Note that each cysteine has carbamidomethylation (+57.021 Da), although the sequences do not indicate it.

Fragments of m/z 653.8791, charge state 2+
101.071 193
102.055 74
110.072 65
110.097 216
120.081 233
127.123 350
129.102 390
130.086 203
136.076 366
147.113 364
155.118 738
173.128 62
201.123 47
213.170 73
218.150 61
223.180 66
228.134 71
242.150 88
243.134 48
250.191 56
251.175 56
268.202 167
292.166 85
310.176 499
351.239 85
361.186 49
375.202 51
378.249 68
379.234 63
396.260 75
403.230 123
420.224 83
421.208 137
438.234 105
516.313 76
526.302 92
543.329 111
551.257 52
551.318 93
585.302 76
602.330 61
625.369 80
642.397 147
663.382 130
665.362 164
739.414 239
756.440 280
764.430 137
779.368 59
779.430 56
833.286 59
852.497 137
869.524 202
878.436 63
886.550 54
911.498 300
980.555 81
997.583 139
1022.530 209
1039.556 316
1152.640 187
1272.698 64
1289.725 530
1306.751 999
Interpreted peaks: 147.113 -> y1, 310.176 -> y2, 438.234 -> y3, 551.318 -> y4, 665.362 -> y5, 764.430 -> y6, 911.498 -> y7, 1039.556 -> y8, 1152.640 -> y9, 155.118 -> b1, 268.202 -> b2, 396.260 -> b3, 543.329 -> b4, 642.397 -> b5, 756.440 -> b6, 869.524 -> b7, 997.583 -> b8, 129.102 -> y1-H2O, 130.086 -> y1-NH3, 292.166 -> y2-H2O, 420.224 -> y3-H2O, 421.208 -> y3-NH3, 1022.530 -> y8-NH3, 250.191 -> b2-H2O, 251.175 -> b2-NH3, 378.249 -> b3-H2O, 379.234 -> b3-NH3, 526.302 -> b4-NH3, 625.369 -> b5-NH3, 739.414 -> b6-NH3, 852.497 -> b7-NH3, 980.555 -> b8-NH3, 127.123 -> a1, 1306.751 -> precursor, 228.134 -> int. NL, 242.150 -> int. LQ, 361.186 -> int. FVN, 375.202 -> int. QFV, 101.071 -> immonium Q, 120.081 -> immonium F, 136.076 -> immonium Y
First choice: [Delta:H(2)C(2)]-KLQFVNLQYK (high, 90%)
Modifications: an acetaldehyde adduct on the N-terminus; Mass error: -0.7 ppm; Matched intensity: 79%; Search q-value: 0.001

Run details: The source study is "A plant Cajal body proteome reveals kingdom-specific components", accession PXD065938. The sample material stems from Nicotiana benthamiana. The study isolates plant Cajal bodies from Nicotiana benthamiana leaves by fluorescence-activated nuclei and particle sorting of coilin-GFP-labelled particles and profiles them by label-free proteomics against nuclear input and negative-control samples. TurboID proximity labelling with Cajal body proteins as baits, against free TurboID, complements the isolated proteome. The deposited runs are search-engine peak list partitions, each pooling spectra from all samples of one experiment. Recorded for this sample: material: leaf; extract: streptavidin-enriched biotinylated proteins; treatment: biotin labelling; method: Q Exactive HF, top7; pooled peak list. Peptides were generated by digestion with trypsin. The software merged each recognised isotope cluster into one peak at charge 1.